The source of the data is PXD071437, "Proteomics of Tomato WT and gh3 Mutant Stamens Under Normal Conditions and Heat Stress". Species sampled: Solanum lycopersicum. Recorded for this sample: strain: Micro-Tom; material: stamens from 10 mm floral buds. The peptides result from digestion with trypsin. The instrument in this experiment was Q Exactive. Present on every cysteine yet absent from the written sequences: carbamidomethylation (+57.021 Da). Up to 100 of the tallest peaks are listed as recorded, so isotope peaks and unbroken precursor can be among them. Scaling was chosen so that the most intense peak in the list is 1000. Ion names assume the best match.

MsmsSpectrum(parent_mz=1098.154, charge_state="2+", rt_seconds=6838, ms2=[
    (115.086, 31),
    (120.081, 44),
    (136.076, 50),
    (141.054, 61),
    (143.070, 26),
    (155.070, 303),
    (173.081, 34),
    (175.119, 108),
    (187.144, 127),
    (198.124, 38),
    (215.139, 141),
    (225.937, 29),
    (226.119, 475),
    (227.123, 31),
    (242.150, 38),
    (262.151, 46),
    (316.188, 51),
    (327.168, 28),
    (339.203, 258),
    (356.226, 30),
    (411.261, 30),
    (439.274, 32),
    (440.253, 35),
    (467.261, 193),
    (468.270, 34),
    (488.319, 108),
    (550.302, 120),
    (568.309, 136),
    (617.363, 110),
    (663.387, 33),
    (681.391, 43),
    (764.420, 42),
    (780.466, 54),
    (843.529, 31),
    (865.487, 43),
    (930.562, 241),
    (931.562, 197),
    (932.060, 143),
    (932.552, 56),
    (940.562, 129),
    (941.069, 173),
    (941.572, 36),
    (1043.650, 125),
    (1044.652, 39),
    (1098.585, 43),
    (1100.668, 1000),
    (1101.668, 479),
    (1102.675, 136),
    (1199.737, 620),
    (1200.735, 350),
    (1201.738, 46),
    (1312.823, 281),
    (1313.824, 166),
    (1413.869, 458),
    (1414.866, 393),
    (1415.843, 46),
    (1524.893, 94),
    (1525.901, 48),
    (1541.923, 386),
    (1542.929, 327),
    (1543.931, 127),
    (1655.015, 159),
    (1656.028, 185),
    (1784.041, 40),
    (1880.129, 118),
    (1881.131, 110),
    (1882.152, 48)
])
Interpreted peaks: 175.119 y1 +R | 262.151 y2 +S | 488.319 y4 +LL | 617.363 y5 +E | 843.529 y7 +LI | 930.562 y8 +S | 1043.650 y9 +I | 1100.668 y10 +G | 1199.737 y11 +V | 1312.823 y12 +L | 1413.869 y13 +T | 1541.923 y14 +Q | 1655.015 y15 +L | 1880.129 y17 +PQ | 940.562 y17^2 | 215.139 b2 +TI | 316.188 b3 +T | 1524.893 y14-NH3 | 187.144 a2 | 198.124 internal PQ-CO | 226.119 internal PQ | 242.150 internal QL | 327.168 internal TPQ | 339.203 internal PQL | 440.253 internal ITPQ | 467.261 internal PQLQ | 568.309 internal PQLQT | 681.391 internal PQLQTL | 227.123 internal PQ 13C | 931.562 y8 13C | 941.069 y17^2 13C | 941.572 y17^2 13C2 | 1044.652 y9 13C | 1101.668 y10 13C | 1102.675 y10 13C2 | 1200.735 y11 13C | 1201.738 y11 13C2 | 1313.824 y12 13C | 1414.866 y13 13C | 1525.901 y14-NH3 13C | 1542.929 y14 13C | 1543.931 y14 13C2 | 1656.028 y15 13C | 1881.131 y17 13C
Top hit: TITPQLQTLVGISLIELLSR
Estimated probability: 0.99
PTMs: none | Calculated monoisotopic mass: 2194.2937 Da | Explained intensity: 86% | Bonds covered: 15 of 19 | Precursor neutral mass: 2194.293 Da | Order not fixed by the main ion series: T1-I2, P4-Q5